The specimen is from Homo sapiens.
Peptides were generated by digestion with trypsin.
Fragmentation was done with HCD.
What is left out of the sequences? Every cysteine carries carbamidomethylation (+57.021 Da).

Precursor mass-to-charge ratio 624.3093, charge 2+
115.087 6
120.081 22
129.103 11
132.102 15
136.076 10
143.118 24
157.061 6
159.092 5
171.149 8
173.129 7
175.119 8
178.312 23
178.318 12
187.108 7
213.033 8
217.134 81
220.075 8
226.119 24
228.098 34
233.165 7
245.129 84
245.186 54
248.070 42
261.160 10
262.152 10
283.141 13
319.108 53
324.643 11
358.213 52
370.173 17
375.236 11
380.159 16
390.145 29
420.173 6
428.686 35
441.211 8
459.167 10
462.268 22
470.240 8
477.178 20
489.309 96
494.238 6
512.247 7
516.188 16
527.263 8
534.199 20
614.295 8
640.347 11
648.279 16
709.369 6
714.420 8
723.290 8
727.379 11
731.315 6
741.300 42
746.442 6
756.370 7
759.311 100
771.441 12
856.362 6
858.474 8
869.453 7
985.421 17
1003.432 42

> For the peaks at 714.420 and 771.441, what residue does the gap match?
Taking the difference yields 57.021, in agreement with glycine (G), residue mass 57.021.

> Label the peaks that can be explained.
132.102  y1 +L
245.186  y2 +L
489.309  y4 +PF
714.420  y6 +PQ
771.441  y7 +G
858.474  y8 +S
248.070  b2 +SC
319.108  b3 +A
390.145  b4 +A
477.178  b5 +S
534.199  b6 +G
759.311  b8 +PQ
856.362  b9 +P
1003.432  b10 +F
459.167  b5-H2O
516.188  b6-H2O
741.300  b8-H2O
985.421  b10-H2O
220.075  a2
731.315  a8
217.134  internal PF-CO
226.119  internal PQ
233.165  internal FL-CO
245.129  internal PF
261.160  internal FL
283.141  internal GPQ
358.213  internal PFL
370.173  internal SGPQ
470.240  internal PQPF
120.081  immonium F

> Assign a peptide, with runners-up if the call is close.
SCAASGPQPFLL
Posterior probability: 99%
Alternative assignments: none close

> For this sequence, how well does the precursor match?
We calculate m/z 624.3081, so the error is +2.0 ppm.

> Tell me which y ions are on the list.
y1, y2, y4, y6, y7 and y8.

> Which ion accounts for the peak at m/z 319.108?
You are looking at b3 at m/z 319.108, which corresponds to the first 3 residues (SCA), charge 1+.